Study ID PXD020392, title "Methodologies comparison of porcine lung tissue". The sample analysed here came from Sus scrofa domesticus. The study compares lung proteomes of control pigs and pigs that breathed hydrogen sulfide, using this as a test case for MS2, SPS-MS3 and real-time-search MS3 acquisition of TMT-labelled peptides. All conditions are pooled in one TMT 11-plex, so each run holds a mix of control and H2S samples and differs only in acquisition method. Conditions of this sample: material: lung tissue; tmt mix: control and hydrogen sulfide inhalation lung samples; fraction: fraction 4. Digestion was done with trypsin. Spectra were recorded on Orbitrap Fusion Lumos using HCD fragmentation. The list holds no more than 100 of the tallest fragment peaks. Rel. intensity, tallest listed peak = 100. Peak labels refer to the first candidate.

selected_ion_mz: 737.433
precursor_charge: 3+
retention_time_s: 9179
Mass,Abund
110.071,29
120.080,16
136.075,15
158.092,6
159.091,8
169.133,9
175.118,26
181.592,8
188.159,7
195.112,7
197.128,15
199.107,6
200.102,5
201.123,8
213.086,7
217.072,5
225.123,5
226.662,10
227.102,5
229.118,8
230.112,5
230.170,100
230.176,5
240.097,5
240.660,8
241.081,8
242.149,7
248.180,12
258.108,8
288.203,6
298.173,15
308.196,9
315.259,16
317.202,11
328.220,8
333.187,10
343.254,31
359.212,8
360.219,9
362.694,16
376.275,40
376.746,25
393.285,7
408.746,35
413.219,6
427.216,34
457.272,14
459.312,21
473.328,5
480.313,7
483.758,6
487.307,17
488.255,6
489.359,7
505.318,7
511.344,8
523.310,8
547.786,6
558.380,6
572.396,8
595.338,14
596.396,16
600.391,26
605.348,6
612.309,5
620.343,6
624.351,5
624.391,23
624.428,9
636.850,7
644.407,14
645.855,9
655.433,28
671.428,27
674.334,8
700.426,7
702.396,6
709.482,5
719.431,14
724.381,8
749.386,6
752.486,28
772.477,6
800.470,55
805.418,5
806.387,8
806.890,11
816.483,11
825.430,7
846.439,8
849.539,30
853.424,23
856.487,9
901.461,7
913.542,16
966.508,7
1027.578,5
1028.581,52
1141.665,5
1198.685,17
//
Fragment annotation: 230.170 = whole tag; 315.259 = a1; 328.220 = y4-CH4SO^2; 343.254 = b1; 360.219 = y4^2; 376.275 = y1; 376.746 = y5-CH4SO^2; 408.746 = y5^2; 457.272 = y6^2; 459.312 = a3; 487.307 = b3; 523.310 = y2; 558.380 = y3-CH4SO; 572.396 = a4; 600.391 = b4; 605.348 = y3-NH3; 655.433 = y4-CH4SO; 671.428 = b5; 719.431 = y4; 752.486 = y5-CH4SO; 772.477 = a6; 800.470 = b6; 816.483 = y5; 849.539 = y6-CH4SO; 1028.581 = b8; 1141.665 = b9; 1198.685 = b10
Leading candidate: (tmt)-LGSIAEIDLGVPPPVM(ox)K(tmt) (0.99)
Mods: a TMT 6/10/11-plex tag on the N-terminus, oxidation on M16 and a TMT 6/10/11-plex tag on K17
Elemental formula: C95[13C]8H174N20[15N]2O28S
Share of listed intensity explained: 48%
Bonds covered: 13 of 16
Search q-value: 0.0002
Source protein: Serrate RNA effector molecule homolog (SRRT, A0A0B8S002)
Precursor neutral mass: 2209.277 Da
Residues whose order the peaks leave open: G2-S3, I7-D8, P14-V15